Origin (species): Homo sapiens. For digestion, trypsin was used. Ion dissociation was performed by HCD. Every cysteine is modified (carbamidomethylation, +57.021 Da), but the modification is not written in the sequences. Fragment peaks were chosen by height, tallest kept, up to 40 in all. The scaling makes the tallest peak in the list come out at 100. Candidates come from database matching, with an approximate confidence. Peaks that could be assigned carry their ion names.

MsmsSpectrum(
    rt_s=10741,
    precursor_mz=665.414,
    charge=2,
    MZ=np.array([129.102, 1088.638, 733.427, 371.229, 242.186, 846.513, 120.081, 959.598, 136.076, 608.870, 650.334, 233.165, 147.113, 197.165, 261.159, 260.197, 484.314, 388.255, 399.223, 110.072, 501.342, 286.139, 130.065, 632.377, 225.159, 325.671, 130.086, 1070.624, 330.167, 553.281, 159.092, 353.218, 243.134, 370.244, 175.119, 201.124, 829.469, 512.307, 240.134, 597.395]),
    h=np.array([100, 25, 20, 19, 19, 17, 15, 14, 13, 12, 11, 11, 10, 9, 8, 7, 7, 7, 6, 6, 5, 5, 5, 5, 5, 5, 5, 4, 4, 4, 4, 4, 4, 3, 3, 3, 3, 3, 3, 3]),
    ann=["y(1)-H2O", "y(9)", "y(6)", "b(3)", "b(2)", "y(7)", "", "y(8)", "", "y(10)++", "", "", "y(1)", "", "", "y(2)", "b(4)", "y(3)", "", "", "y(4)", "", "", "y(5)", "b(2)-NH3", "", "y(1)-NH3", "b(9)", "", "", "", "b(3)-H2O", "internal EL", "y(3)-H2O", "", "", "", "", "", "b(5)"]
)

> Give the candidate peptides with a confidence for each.
LKELLTMLQLK (prob. 0.99)

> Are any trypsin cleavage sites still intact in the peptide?
1, on the C-terminal side of K2.